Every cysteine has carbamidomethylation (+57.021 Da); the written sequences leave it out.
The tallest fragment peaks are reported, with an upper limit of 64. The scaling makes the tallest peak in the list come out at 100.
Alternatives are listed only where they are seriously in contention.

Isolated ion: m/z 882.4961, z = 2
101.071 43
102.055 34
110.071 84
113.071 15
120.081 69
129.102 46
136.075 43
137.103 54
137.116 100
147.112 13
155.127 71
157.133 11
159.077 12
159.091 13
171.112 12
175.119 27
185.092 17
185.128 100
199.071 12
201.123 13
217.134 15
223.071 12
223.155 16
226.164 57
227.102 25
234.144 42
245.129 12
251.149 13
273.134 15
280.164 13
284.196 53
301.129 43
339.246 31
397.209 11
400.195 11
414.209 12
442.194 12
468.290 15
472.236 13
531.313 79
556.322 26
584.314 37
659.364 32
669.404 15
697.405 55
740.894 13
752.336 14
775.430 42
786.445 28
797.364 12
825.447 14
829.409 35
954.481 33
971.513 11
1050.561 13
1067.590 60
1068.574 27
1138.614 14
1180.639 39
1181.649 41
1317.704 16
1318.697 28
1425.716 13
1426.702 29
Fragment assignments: 155.127 y1 +K(+8.01) | 226.164 y2 +A | 339.246 y3 +L | 468.290 y4 +E | 1317.704 y12 | 659.364 y12++ | 740.894 y13++ +Y | 185.128 b2 +IA | 284.196 b3 +V | 584.314 b5 +YH | 697.405 b6 +L | 825.447 b7 +Q | 1067.590 b9 +EL | 1138.614 b10 +A | 1425.716 b13 +SAE | 137.116 y1-H2O | 1050.561 b9-NH3 | 157.133 a2 | 556.322 a5 | 669.404 a6 | 400.195 internal VYH | 101.071 imm. Q | 102.055 imm. E | 110.071 imm. H | 136.075 imm. Y
Match: IAVYHLQELASAELAK(+8.01)
Match probability: 99%
PTMs: a heavy SILAC label on K16 | Molecular formula: C74[13C]6H130N18[15N]2O24 | Theoretical neutral mass: 1762.9709 Da | Share of listed intensity explained: 50% | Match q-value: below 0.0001 | Protein match: Zinc finger protein 512 (ZNF512, Q96ME7) | Species: Homo sapiens

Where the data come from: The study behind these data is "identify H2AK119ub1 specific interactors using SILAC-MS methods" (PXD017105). The sample was prepared from Homo sapiens. SILAC-labelled 293T nuclear extract; pull-down with biotinylated H2A or H2AK119ub1 mononucleosomes on streptavidin beads; light and heavy eluates combined, in-gel digested; nano-LC-MS/MS on Easy nLC 1000 with Q Exactive. Conditions of this sample: strain: HEK293T; material: nuclear extract pull-down; extract: mononucleosome pull-down, in-gel digest; bait: H2AK119ub1 mononucleosome and unmodified H2A mononucleosome mixed. Digestion enzyme: trypsin. Instrument used: Q Exactive. Fragmentation used: HCD.